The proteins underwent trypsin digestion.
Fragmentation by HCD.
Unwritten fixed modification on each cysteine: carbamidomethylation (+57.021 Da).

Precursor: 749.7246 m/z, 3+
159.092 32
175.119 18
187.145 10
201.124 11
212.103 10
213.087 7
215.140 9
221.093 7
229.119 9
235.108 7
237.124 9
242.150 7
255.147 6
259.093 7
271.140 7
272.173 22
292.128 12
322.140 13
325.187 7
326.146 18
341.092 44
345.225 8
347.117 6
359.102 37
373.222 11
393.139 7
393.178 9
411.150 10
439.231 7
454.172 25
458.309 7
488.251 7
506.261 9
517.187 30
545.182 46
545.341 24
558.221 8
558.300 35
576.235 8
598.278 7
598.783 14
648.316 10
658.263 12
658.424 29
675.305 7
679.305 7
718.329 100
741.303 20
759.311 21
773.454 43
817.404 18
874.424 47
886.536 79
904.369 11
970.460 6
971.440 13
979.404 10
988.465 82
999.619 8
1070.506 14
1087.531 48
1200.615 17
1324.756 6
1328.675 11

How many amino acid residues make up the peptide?
Residues: 20.

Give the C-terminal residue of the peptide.
Arginine [R].

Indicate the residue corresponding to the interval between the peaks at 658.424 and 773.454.
The interval measures 115.030 and matches aspartate (D), residue mass 115.027.

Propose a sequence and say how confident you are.
EETSFVETPNNILDLSIAVR, 0.99

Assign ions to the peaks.
175.119 -> y(1); 259.093 -> b(2); 326.146 -> int PNN; 345.225 -> y(3); 439.231 -> int PNNI; 458.309 -> y(4); 545.341 -> y(5); 576.235 -> b(5)-H2O; 658.424 -> y(6); 675.305 -> b(6)-H2O; 773.454 -> y(7); 886.536 -> y(8); 999.619 -> y(9); 1324.756 -> y(12)

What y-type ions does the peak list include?
y1, y3, y4, y5, y6, y7, y8, y9 and y12.